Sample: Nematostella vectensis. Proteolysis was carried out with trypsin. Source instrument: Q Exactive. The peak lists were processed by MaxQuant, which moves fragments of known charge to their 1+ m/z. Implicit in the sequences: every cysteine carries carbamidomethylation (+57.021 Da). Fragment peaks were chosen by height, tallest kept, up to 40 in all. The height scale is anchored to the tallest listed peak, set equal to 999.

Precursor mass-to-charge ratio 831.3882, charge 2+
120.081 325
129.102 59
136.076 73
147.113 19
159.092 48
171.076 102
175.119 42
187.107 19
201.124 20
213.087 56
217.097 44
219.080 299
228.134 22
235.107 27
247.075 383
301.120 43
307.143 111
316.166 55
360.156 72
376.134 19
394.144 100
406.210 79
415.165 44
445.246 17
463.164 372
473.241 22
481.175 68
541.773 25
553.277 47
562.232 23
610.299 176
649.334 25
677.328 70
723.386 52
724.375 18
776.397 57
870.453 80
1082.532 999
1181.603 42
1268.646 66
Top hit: DMFSVPDFIGFVCK
Confidence: 99%
Competing matches: none close
Formula: C77H112N16O21S2 | Precursor mass error: -0.7 ppm | Share of listed intensity explained: 87% | Protein: Major vault protein (NEMVEDRAFT_v1g238247, A7RH80) | Organism: Nematostella vectensis
Peak labels: Imm-F = 120.081 | y1-H2O = 129.102 | y1 = 147.113 | internal SV = 187.107 | internal PD = 213.087 | internal FS-H2O = 217.097 | a2 = 219.080 | internal FS = 235.107 | b2 = 247.075 | y2 = 307.143 | internal PDF = 360.156 | b3-H2O = 376.134 | b3 = 394.144 | y3 = 406.210 | b4-H2O = 463.164 | internal PDFI = 473.241 | b4 = 481.175 | y9++ = 541.773 | y4 = 553.277 | b5-H2O = 562.232 | y5 = 610.299 | internal PDFIGF = 677.328 | y6 = 723.386 | y7 = 870.453 | y9 = 1082.532 | y10 = 1181.603 | y11 = 1268.646